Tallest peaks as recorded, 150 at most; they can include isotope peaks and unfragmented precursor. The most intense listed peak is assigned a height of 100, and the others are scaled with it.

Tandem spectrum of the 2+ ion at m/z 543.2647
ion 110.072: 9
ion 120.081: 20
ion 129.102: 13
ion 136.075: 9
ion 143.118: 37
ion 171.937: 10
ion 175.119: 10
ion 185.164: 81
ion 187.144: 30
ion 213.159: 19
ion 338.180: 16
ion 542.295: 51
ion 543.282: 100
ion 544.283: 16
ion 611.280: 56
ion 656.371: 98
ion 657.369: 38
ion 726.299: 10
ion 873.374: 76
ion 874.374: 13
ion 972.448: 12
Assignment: IVFDSGEYR (very high)
Modified residues: none | Calculated monoisotopic mass: 1084.5189 Da | Precursor mass error: -3.8 ppm | Cleavages seen: 6 of 8 | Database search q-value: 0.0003 | Observed mass: 1084.515 Da | Residues the ladder does not order: S5-E7
Ions assigned: 120.081 F immonium; 136.075 Y immonium; 175.119 y(1); 185.164 a(2); 213.159 b(2); 338.180 y(2); 611.280 y(5); 726.299 y(6); 873.374 y(7); 874.374 y(7) M+1; 972.448 y(8)

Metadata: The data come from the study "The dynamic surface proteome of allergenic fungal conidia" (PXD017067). Digestion protease: trypsin. For these measurements the instrument was Q Exactive.